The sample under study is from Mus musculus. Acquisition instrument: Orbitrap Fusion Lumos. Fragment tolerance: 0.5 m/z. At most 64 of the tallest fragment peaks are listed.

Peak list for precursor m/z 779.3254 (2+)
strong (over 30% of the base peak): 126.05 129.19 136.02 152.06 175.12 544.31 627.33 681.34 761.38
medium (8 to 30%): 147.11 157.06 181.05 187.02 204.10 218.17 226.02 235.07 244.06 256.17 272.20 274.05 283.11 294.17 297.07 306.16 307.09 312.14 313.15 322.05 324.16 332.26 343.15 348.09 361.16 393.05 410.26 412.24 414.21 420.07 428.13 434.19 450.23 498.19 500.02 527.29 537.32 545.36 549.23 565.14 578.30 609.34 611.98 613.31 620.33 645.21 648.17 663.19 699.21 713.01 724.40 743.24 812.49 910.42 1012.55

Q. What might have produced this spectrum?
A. SSSGESLAQS[+79.9663]PDNAK
Assignment confidence: 0.99

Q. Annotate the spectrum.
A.
  218.17 y2
  332.26 y3
  544.31 y5
  910.42 y8
  175.12 b2
  648.17 b7
  129.19 y1-H2O
  527.29 y5-NH3
  613.31 y6-H3PO4
  812.49 y8-H3PO4
  1012.55 y10-H3PO4
  157.06 b2-H2O
  244.06 b3-H2O
  147.11 y1 or a2
  620.33 y11^2 or a7
  545.36 y5 isotope

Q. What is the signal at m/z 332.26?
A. m/z 332.26 is due to y3, that is, the last 3 residues (NAK), charge 1+.

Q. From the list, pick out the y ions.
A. y2, y3, y5 and y8.